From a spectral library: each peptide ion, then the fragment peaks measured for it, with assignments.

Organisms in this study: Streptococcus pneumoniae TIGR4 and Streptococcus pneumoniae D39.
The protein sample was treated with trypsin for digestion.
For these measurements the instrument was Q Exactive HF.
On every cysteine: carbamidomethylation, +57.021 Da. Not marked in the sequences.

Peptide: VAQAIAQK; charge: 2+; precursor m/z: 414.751
60.056 37
70.066 113
72.082 999 immonium V
73.064 104
73.369 26
74.061 33
78.965 27
84.068 476
86.097 372 immonium L/I
88.039 37
89.071 70
91.058 83
100.075 28
101.071 274 immonium Q
105.272 28
110.072 48
112.087 38
129.098 392
130.086 134 y1-NH3
136.076 61
141.064 27
143.118 520 a2
147.113 227 y1
155.081 82
157.133 50 internal AI-CO
168.616 27
171.108 299
172.108 63 internal AQ-CO
175.118 174
182.094 41
183.083 143
185.129 62 internal AI
200.103 281 internal AQ
221.553 34
222.138 51
226.591 25
240.138 48
246.126 29
257.160 82 y2-H2O
258.147 176 y2-NH3
268.162 39
271.140 104 internal AQA
275.171 89 y2
294.309 36
296.161 61
299.173 55 b3
311.167 48
313.186 79 internal QAI
320.691 121
325.350 32
329.088 62
342.187 29
344.978 214
346.207 305 y3
355.065 34
356.062 36
366.222 36
367.203 52
384.230 44
457.256 33
459.290 84 y4
530.329 127 y5
641.373 29
ID confidence: 0.99

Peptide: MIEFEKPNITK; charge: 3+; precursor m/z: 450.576
102.056 95 immonium E
104.053 354 immonium M
120.081 236 immonium F
129.102 538 y1-H2O
130.085 125 y1-NH3
147.113 161 y1
172.116 631
212.103 200 internal PN
215.140 115 internal IT
217.134 999 a2
218.141 83
220.738 70
231.111 173
240.134 156
243.133 136 internal IE
245.133 46 b2
248.159 195 y2
249.122 272 internal EF-CO
277.118 50 internal EF
280.164 39
325.187 165 internal PNI
406.226 52
426.236 73 internal PNIT
488.777 58 y8++
506.442 35
544.286 77 y9-H2O++
554.324 60 y5-H2O
572.339 394 y5
700.432 117 y6
701.415 53
729.387 51
829.478 84 y7
830.465 47
976.540 68 y8
977.523 48
ID confidence: 0.99

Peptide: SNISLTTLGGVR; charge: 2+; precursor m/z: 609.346
86.097 229 immonium L/I
120.081 42
144.305 36
157.061 112
167.046 44
173.128 41 internal IS-CO
174.088 71 a2
175.119 107 y1
185.056 118 b2-NH3
201.124 129 internal IS
202.082 999 b2
220.955 88
256.280 34
270.146 72
271.096 39
287.169 33 a3
315.166 78 b3
331.210 37 y3
355.073 46
367.160 78
384.184 86 b4-H2O
385.181 59
388.231 164 y4
402.202 45 b4
501.312 99 y5
602.356 213 y6
703.407 506 y7
799.464 42 y8-NH3
816.482 269 y8
885.527 47 y9-H2O
903.531 507 y9
905.496 62
1016.605 82 y10
ID confidence: 0.99